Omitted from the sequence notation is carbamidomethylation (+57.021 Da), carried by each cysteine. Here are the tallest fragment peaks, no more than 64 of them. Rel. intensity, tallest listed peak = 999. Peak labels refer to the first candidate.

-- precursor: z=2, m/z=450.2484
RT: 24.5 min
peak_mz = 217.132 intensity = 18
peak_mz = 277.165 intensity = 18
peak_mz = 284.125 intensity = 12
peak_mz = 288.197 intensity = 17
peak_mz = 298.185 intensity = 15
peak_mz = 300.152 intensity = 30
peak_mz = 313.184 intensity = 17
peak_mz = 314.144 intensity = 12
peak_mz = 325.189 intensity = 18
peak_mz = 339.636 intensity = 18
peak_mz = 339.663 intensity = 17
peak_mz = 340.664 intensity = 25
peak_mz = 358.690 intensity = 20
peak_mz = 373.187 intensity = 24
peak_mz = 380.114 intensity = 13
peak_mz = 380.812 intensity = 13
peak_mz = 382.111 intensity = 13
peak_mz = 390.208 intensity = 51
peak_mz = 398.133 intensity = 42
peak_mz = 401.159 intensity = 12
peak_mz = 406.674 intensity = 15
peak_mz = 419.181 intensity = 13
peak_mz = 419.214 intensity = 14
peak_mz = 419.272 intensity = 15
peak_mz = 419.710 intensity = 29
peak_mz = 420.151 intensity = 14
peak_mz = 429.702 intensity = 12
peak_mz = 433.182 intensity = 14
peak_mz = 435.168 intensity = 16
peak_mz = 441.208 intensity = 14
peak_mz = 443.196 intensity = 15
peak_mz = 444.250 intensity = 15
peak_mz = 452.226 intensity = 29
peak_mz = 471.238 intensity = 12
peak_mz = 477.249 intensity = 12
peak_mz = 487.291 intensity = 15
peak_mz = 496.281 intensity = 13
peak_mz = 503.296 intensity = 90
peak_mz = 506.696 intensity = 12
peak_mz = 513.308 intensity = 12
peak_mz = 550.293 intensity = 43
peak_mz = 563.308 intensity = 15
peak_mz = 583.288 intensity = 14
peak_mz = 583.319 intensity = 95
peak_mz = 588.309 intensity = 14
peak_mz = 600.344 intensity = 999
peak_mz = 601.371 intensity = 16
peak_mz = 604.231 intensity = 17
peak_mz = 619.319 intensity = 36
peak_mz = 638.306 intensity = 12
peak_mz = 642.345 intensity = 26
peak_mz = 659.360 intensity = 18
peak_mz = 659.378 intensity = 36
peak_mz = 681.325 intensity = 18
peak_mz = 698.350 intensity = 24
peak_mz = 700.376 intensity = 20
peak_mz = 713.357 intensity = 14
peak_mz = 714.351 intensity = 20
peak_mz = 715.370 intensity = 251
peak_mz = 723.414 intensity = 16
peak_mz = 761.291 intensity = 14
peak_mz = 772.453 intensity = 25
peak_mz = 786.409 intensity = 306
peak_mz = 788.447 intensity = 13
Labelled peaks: 390.208 y3 +NTR, 503.296 y4 +L, 600.344 y5 +P, 715.370 y6 +D, 786.409 y7 +A, 300.152 b3 +IAD, 583.319 y5-NH3, 698.350 y6-NH3, 284.125 ADP internal, 325.189 PLN internal
Call: IADPLNTR - 0.99
Modified residues: none | Calculated monoisotopic mass: 898.4872 Da | Precursor mass error: -5.5 ppm | Bonds covered: 5 of 7 | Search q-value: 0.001 | Protein match: TonB dependent receptor (CCNA_03615, A0A0H3CDK2) | Organism: Caulobacter vibrioides | Termini: one end was not made by the enzyme | Stretches of unproven order: N6-R8

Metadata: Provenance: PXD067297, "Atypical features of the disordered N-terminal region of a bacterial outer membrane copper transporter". The sample was taken from Caulobacter vibrioides NA1000. The sample: strain: NA1000; medium: PYE. Proteins were subjected to digestion with trypsin. Data were collected on timsTOF Pro.